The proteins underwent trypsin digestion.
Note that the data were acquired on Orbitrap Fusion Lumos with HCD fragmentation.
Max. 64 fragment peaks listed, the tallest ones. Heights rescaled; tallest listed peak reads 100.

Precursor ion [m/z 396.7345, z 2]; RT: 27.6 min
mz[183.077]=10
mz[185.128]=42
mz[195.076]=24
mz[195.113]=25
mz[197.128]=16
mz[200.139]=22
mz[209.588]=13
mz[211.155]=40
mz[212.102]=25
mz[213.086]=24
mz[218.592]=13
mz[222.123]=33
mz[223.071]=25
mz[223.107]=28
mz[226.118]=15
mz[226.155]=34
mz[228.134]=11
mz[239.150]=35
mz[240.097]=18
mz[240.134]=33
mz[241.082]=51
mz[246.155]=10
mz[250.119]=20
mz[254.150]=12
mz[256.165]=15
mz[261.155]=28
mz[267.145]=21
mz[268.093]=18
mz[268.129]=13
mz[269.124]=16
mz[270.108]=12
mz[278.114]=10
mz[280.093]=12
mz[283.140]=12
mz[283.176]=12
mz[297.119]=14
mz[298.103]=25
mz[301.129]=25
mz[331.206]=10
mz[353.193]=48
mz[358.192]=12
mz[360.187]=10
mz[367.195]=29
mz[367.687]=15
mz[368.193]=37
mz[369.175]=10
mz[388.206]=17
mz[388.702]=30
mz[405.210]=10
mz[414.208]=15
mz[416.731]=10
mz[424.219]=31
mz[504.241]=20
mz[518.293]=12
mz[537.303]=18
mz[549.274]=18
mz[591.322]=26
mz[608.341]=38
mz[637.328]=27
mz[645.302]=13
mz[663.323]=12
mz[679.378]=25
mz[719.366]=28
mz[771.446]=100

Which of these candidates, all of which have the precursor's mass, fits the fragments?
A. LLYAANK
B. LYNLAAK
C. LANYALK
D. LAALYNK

Option D. b and y ions matched to peaks: 2 for A, 1 for B, 3 for C and 7 for D.

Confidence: probable, 95%
Fragment matches:
b2	185.128
y5	608.341
y3	424.219
y2	261.155
y6	679.378
y4	537.303
b3	256.165